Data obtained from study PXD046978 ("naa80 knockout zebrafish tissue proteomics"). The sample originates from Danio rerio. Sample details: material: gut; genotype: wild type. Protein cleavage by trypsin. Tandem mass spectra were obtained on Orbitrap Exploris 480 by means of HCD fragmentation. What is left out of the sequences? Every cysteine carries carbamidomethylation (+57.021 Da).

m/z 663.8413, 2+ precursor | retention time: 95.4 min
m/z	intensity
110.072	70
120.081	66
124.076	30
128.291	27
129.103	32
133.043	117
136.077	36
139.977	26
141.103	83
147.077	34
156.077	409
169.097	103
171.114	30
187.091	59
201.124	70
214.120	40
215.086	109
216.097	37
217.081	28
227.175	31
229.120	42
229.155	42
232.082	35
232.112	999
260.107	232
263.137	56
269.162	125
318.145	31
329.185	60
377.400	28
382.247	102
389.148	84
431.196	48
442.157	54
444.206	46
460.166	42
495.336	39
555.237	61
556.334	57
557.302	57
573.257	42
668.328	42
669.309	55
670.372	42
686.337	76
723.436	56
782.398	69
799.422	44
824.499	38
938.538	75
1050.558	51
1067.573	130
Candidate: CVENTDLILIH - near certain
Backbone bonds with an ion: 8 of 10 | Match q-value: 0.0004 | Organism: Danio rerio | Order not shown by the fragments: C1-V2, D6-L7
Fragment assignments:
y1: 156.077
y2: 269.162
y3: 382.247
y4: 495.336
y6: 723.436
y7: 824.499
y8: 938.538
y9: 1067.573
b2: 260.107
b3: 389.148
y9-NH3: 1050.558
a1: 133.043
a2: 232.112
internal VE-CO: 201.124
internal NT: 216.097
internal TD: 217.081
internal LI: 227.175
internal VE: 229.120
internal ENTD: 460.166
immonium H: 110.072